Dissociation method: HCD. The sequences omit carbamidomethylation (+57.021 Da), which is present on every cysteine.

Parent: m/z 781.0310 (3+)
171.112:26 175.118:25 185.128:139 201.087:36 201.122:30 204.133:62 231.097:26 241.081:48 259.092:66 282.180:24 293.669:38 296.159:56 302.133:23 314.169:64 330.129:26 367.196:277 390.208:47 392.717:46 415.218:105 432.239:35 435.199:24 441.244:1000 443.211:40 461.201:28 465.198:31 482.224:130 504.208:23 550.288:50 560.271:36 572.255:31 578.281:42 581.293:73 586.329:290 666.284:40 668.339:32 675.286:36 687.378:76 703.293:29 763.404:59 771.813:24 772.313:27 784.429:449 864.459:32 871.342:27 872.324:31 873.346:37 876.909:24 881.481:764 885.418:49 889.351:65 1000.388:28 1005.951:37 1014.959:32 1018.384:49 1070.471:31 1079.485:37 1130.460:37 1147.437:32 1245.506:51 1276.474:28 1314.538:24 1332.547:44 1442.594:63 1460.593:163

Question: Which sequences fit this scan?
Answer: LAEEEGEDKEDSQPPTPVSQR
Match confidence: very strong
Lower-ranked matches: none in contention

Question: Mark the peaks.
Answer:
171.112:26[n/a] 175.118:25[y1] 185.128:139[b2] 201.087:36[AE internal] 201.122:30[n/a] 204.133:62[n/a] 231.097:26[EE-CO internal] 241.081:48[EE-H2O internal] 259.092:66[EE internal] 282.180:24[n/a] 293.669:38[y5++] 296.159:56[b3-H2O] 302.133:23[n/a] 314.169:64[b3] 330.129:26[AEE internal] 367.196:277[n/a] 390.208:47[y3] 392.717:46[y7++] 415.218:105[a4] 432.239:35[y8-H2O++] 435.199:24[n/a] 441.244:1000[y8++] 443.211:40[b4] 461.201:28[n/a] 465.198:31[n/a] 482.224:130[n/a] 504.208:23[n/a] 550.288:50[n/a] 560.271:36[n/a] 572.255:31[b5] 578.281:42[n/a] 581.293:73[n/a] 586.329:290[y5] 666.284:40[n/a] 668.339:32[n/a] 675.286:36[n/a] 687.378:76[y6] 703.293:29[n/a] 763.404:59[n/a] 771.813:24[n/a] 772.313:27[n/a] 784.429:449[y7] 864.459:32[y8-NH3] 871.342:27[n/a] 872.324:31[n/a] 873.346:37[b8] 876.909:24[y16-NH3++] 881.481:764[y8] 885.418:49[y16++] 889.351:65[n/a] 1000.388:28[n/a] 1005.951:37[y18-NH3++] 1014.959:32[n/a] 1018.384:49[n/a] 1070.471:31[y19-NH3++] 1079.485:37[n/a] 1130.460:37[n/a] 1147.437:32[n/a] 1245.506:51[b11] 1276.474:28[n/a] 1314.538:24[b12-H2O] 1332.547:44[b12] 1442.594:63[b13-H2O] 1460.593:163[b13]

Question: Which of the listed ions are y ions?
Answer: y1, y3, y5, y6, y7, y8 and y16.

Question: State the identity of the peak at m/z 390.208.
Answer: m/z 390.208 is identified as y3, representing the last 3 residues (SQR), charge 1+.